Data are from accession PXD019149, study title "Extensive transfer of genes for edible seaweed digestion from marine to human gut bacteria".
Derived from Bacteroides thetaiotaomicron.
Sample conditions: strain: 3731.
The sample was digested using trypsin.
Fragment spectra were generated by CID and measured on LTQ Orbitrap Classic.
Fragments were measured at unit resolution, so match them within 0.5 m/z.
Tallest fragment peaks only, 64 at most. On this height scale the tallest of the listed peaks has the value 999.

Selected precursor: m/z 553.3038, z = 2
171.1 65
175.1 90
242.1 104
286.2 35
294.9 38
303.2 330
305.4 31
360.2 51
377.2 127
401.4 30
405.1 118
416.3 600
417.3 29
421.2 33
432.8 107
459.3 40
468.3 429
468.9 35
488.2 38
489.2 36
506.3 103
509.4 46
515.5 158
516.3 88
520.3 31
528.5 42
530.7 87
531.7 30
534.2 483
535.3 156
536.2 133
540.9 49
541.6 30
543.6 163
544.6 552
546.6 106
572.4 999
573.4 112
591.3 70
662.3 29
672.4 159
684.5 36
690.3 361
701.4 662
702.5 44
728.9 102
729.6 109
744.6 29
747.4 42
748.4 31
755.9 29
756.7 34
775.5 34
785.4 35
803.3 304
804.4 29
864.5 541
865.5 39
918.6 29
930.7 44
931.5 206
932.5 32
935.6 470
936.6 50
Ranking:
  GIAYEGVLQR (confidence 99%)
Modified residues: none; Calculated mass: 1104.5928 Da; Bond coverage: 8 of 9; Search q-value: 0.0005; From protein: Polysaccharide deacetylase (BatF92_14980, A0A0P0FRK4); Species: Bacteroides thetaiotaomicron; Precursor neutral mass: 1104.593 Da
Matched peaks: 175.1 y1; 303.2 y2; 416.3 y3; 515.5 y4; 572.4 y5; 701.4 y6; 864.5 y7; 432.8 y7++; 935.6 y8; 468.3 y8++; 171.1 b2; 242.1 b3; 405.1 b4; 534.2 b5; 591.3 b6; 690.3 b7; 803.3 b8; 931.5 b9; 286.2 y2-NH3; 672.4 b7-H2O; 785.4 b8-H2O; 377.2 a4; 506.3 a5; 662.3 a7; 775.5 a8; 544.6 prec-H2O++; 417.3 y3 isotope; 535.3 b5 isotope; 702.5 y6 isotope; 804.4 b8 isotope; 865.5 y7 isotope; 932.5 b9 isotope; 936.6 y8 isotope